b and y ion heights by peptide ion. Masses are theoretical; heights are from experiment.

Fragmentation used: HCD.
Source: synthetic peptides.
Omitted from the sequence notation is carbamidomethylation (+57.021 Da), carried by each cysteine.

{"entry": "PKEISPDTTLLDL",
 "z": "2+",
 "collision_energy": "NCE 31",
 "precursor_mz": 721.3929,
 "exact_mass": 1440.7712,
 "m_z": [132.102, 226.155, 247.129, 355.198, 360.213, 434.724, 468.282, 473.297, 485.248, 541.790, 555.314, 598.332, 652.366, 655.846, 767.393, 868.441, 887.472, 969.489, 1082.573, 1195.657, 1310.684],
 "int": [250, 220, 890, 190, 230, 50, 300, 30, 520, 490, 580, 170, 30, 540, 110, 150, 120, 690, 1000, 360, 140],
 "assignment": ["y1", "b2", "y2", "b3", "y3", "b8++", "b4", "y4", "b9++", "b10++", "b5", "b11++", "b6", "b12++", "b7", "b8", "y8", "b9", "b10", "b11", "b12"]}

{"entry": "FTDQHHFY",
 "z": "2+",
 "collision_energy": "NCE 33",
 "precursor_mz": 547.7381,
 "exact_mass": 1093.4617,
 "m_z": [182.081, 249.123, 329.150, 383.667, 423.680, 466.208, 474.204, 603.267, 629.268, 731.326, 766.327, 846.353, 947.401],
 "int": [230, 510, 440, 360, 160, 1000, 570, 340, 290, 210, 530, 870, 750],
 "assignment": ["y1", "b2", "y2", "b6++", "y6++", "y3", "y7++", "y4", "b5", "y5", "b6", "y6", "y7"]}

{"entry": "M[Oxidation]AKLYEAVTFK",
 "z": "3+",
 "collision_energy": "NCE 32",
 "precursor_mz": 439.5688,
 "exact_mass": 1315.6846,
 "m_z": [147.113, 198.118, 219.080, 247.652, 283.171, 294.181, 312.165, 347.175, 376.686, 395.229, 460.259, 494.297, 549.813, 565.334, 585.332, 623.322, 694.377, 752.365, 823.402, 857.440, 970.524],
 "int": [590, 10, 80, 50, 60, 650, 10, 90, 10, 1000, 180, 430, 20, 540, 10, 120, 170, 70, 50, 50, 30],
 "assignment": ["y1", "y3++", "b2", "y4++", "y5++", "y2", "b5++", "b3", "b6++", "y3", "b4", "y4", "y9++", "y5", "y10++", "b5", "y6", "b6", "b7", "y7", "y8"]}

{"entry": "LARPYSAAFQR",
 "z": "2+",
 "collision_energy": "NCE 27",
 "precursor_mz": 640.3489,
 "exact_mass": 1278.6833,
 "m_z": [175.119, 185.128, 341.230, 470.238, 489.264, 548.288, 592.320, 679.352, 759.415, 830.452, 939.468, 977.520, 1105.579],
 "int": [280, 70, 660, 80, 50, 50, 40, 100, 60, 220, 1000, 160, 230],
 "assignment": ["y1", "b2", "b3", "y8++", "b9++", "y9++", "y5", "y6", "b7", "b8", "y8", "b9", "b10"]}

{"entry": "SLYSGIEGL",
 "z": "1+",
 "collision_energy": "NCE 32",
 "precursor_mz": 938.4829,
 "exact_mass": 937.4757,
 "m_z": [132.102, 201.123, 318.166, 364.187, 431.250, 451.219, 508.240, 621.324],
 "int": [234, 559, 442, 675, 234, 234, 1000, 468],
 "assignment": ["y1", "b2", "y3", "b3", "y4", "b4", "b5", "b6"]}

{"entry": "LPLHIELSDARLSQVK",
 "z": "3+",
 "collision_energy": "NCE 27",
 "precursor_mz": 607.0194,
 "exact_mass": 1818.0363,
 "m_z": [147.113, 211.144, 246.181, 324.228, 401.251, 461.287, 502.280, 558.822, 574.371, 623.344, 679.886, 703.414, 723.409, 748.415, 787.438, 801.494, 804.957, 816.498, 836.973, 853.483, 1003.553, 1018.557, 1116.637, 1245.695],
 "int": [70, 130, 30, 40, 1000, 100, 20, 40, 60, 190, 330, 30, 10, 380, 110, 20, 300, 20, 90, 120, 10, 230, 20, 10],
 "assignment": ["y1", "b2", "y2", "b3", "y7++", "b4", "y9++", "y10++", "b5", "y11++", "y12++", "b6", "b13++", "y13++", "b14++", "y7", "y14++", "b7", "b15++", "y15++", "y9", "b9", "y10", "b11"]}

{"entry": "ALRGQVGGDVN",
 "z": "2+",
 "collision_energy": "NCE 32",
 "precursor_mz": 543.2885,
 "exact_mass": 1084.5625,
 "m_z": [133.061, 232.129, 341.230, 398.251, 427.728, 526.310, 625.378, 682.399, 739.421, 854.448, 953.516],
 "int": [350, 60, 20, 30, 80, 80, 140, 50, 60, 1000, 180],
 "assignment": ["y1", "y2", "b3", "b4", "b9++", "b5", "b6", "b7", "b8", "b9", "b10"]}

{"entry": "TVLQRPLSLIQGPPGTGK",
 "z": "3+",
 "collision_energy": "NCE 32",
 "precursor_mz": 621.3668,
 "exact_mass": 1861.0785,
 "m_z": [147.113, 201.123, 204.134, 278.658, 305.182, 314.207, 348.214, 362.203, 371.198, 404.756, 427.740, 442.266, 448.272, 459.256, 504.814, 527.798, 556.309, 561.356, 598.367, 613.330, 625.385, 653.896, 695.420, 710.917, 741.389, 774.946, 808.504, 831.489, 854.473, 895.536, 967.557, 1008.620, 1054.589, 1121.704, 1249.763, 1264.726, 1306.784],
 "int": [80, 560, 90, 80, 60, 60, 10, 280, 30, 60, 40, 20, 100, 280, 140, 20, 680, 20, 90, 1000, 10, 20, 90, 80, 380, 130, 210, 830, 120, 200, 20, 550, 20, 170, 10, 30, 20],
 "assignment": ["y1", "b2", "y2", "y6++", "y3", "b3", "b6++", "y4", "y8++", "b7++", "y9++", "b4", "b8++", "y5", "b9++", "y11++", "y6", "b10++", "b5", "y7", "b11++", "b12++", "b6", "y14++", "y8", "y15++", "b7", "y16++", "y9", "b8", "y10", "b9", "y11", "b10", "b11", "y13", "b12"]}

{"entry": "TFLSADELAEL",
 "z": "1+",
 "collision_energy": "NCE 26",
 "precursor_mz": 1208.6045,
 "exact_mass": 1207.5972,
 "m_z": [249.123, 362.207, 449.239, 520.277, 635.304, 689.335, 760.372, 764.346, 847.404, 877.430, 948.467, 960.488, 1077.510],
 "int": [214, 235, 173, 194, 347, 41, 41, 1000, 143, 949, 888, 61, 469],
 "assignment": ["b2", "b3", "b4", "b5", "b6", "y6", "y7", "b7", "y8", "b8", "b9", "y9", "b10"]}

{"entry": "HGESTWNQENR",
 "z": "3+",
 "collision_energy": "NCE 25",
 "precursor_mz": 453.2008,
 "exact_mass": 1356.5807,
 "m_z": [175.119, 195.088, 256.609, 273.635, 289.162, 324.130, 330.657, 349.648, 406.670, 411.162, 418.204, 423.696, 470.699, 512.210, 546.263, 660.306, 698.289, 812.332, 846.385],
 "int": [90, 90, 20, 50, 350, 140, 110, 130, 140, 130, 550, 50, 50, 930, 700, 1000, 320, 130, 60],
 "assignment": ["y1", "b2", "b5++", "y4++", "y2", "b3", "y5++", "b6++", "b7++", "b4", "y3", "y6++", "b8++", "b5", "y4", "y5", "b6", "b7", "y6"]}